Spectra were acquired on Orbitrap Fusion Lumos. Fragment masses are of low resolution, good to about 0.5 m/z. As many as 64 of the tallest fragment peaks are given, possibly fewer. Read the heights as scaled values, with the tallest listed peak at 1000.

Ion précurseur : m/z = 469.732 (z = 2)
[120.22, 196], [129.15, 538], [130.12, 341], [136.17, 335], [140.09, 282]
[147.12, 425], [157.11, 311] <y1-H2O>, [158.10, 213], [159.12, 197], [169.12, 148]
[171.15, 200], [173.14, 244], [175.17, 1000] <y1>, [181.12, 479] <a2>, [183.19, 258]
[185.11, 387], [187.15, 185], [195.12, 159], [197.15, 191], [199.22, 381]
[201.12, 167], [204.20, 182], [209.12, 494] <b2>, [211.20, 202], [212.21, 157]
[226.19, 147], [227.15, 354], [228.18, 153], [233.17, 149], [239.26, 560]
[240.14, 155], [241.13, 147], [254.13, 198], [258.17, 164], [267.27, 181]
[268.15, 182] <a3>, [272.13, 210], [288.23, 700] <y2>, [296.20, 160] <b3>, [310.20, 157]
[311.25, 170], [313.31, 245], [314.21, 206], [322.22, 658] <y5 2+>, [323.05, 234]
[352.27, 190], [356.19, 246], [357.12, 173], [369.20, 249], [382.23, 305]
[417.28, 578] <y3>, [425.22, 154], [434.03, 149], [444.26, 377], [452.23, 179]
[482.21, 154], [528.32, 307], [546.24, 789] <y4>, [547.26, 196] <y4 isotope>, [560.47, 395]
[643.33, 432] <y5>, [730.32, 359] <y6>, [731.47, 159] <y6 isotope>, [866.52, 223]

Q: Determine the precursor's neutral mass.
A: With 1.00728 as the proton mass, (m/z − 1.00728) × 2 = 937.449 Da.

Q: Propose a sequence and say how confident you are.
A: (-nh3)-QPSPEELR
Probability correct: 99%

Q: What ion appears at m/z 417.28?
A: m/z 417.28 corresponds to y3, i.e. the last 3 residues (ELR), charge 1+.

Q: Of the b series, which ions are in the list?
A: b2 and b3.

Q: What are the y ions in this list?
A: y1, y2, y3, y4, y5 and y6.